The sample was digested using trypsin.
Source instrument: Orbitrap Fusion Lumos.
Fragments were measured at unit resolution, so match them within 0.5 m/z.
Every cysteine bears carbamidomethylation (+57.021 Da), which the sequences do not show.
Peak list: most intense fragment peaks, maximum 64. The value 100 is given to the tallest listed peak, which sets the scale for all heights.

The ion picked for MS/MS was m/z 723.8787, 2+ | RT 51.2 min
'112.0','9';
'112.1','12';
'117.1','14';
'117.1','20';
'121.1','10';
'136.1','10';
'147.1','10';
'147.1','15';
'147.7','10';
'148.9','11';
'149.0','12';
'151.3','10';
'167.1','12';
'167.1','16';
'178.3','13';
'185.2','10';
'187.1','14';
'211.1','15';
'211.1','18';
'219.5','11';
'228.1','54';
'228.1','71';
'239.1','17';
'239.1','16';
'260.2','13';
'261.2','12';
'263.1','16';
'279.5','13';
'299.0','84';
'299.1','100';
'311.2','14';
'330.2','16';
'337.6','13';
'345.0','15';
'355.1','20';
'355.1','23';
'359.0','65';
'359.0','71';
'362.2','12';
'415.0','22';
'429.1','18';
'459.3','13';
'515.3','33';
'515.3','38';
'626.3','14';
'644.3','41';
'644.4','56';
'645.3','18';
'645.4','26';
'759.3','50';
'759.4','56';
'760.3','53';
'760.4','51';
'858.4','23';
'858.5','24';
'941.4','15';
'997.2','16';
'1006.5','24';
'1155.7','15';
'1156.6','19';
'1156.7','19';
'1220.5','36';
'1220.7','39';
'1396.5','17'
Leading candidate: VQTIM[Oxidation]VDEGPTLK (probable, 90%)
Molecular formula: C62H107N15O22S; Intensity explained: 21%; Cleavages seen: 7 of 12; Neutral mass: 1445.743 Da; Order taken from the database: V1-Q2, T3-M5, G9-T11
Labelled peaks: 228.1 b2 | 644.4 y6 | 759.4 y7 | 515.3 y5 | 858.5 y8 | 211.1 b2-NH3 | 645.3 y6 M+1 | 147.1 y1 | 311.2 b3-H2O | 626.3 y6-H2O | 260.2 y2